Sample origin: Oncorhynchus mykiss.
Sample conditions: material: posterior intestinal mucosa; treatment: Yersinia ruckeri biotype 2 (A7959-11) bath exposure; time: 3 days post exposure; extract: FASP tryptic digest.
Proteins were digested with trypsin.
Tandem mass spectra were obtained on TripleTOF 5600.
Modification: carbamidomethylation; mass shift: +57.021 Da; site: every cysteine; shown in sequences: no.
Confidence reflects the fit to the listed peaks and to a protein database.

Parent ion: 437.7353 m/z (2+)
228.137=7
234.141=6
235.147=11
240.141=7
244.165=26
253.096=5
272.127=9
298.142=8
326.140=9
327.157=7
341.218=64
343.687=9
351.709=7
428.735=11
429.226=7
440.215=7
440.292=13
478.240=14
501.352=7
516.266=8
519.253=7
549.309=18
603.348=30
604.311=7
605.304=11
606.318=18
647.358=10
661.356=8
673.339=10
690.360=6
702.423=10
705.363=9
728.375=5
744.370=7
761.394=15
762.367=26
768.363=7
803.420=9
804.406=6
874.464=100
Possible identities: {"GDVYVPPK": 0.99}
PTMs: none | Molecular formula: C41H63N9O12 | Calculated mass: 873.4596 Da | Share of listed intensity explained: 50% | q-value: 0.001 | Measured neutral mass: 873.456 Da
Peak annotations:
228.137=7 = none
234.141=6 = none
235.147=11 = none
240.141=7 = none
244.165=26 = y(2)
253.096=5 = none
272.127=9 = b(3)
298.142=8 = none
326.140=9 = none
327.157=7 = none
341.218=64 = y(3)
343.687=9 = none
351.709=7 = y(6)^2+
428.735=11 = precursor-18^2+
429.226=7 = precursor-17^2+
440.215=7 = none
440.292=13 = y(4)
478.240=14 = none
501.352=7 = none
516.266=8 = none
519.253=7 = none
549.309=18 = none
603.348=30 = y(5)
604.311=7 = none
605.304=11 = none
606.318=18 = none
647.358=10 = none
661.356=8 = none
673.339=10 = none
690.360=6 = none
702.423=10 = y(6)
705.363=9 = none
728.375=5 = b(7)
744.370=7 = none
761.394=15 = none
762.367=26 = none
768.363=7 = none
803.420=9 = none
804.406=6 = none
874.464=100 = precursor